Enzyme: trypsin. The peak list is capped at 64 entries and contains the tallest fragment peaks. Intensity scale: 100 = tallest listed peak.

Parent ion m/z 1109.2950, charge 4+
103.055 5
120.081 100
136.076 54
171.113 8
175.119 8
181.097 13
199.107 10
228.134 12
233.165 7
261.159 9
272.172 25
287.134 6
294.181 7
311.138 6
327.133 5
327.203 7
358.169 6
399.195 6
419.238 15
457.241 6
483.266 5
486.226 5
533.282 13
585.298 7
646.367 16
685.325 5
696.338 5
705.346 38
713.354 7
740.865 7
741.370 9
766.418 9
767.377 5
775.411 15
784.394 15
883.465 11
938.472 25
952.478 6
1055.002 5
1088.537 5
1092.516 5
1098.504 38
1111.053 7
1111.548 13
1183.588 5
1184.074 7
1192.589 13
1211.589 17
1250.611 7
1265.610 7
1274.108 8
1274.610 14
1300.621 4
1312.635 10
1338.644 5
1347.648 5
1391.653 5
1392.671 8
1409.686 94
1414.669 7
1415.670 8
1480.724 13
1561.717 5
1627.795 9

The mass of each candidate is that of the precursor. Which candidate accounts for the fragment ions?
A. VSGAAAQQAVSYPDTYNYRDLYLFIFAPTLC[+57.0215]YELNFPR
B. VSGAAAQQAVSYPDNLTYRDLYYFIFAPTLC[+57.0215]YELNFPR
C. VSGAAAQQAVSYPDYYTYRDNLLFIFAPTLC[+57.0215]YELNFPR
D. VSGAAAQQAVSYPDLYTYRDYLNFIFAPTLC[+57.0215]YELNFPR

Answer: B

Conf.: confident, 99%
Peak labels: imm(F) 120.081, imm(Y) 136.076, int AV 171.113, y_1 175.119, int PT-H2O 181.097, int PT 199.107, int NL 228.134, int FI-CO 233.165, int FI 261.159, y_2 272.172, int SGAA 287.134, int YF 311.138, int YY 327.133, int AAQQ 399.195, y_3 419.238, b_6 457.241, y_4 533.282, b_7 585.298, y_5 646.367, y_11^2+ 705.346, b_8 713.354, y_12^2+ 740.865, y_12^2+ isotope 741.370, y_6 775.411, b_9 784.394, b_10 883.465, y_7 938.472, b_11-H2O 952.478, y_8 1098.504, b_21^2+ 1111.053, b_21^2+ isotope 1111.548, b_22-NH3^2+ 1184.074, b_22^2+ 1192.589, y_9 1211.589, b_23^2+ 1274.108, b_23^2+ isotope 1274.610, y_10 1312.635, b_24-H2O^2+ 1338.644, b_24^2+ 1347.648, y_11-NH3 1392.671, y_11 1409.686, y_12 1480.724, y_13 1627.795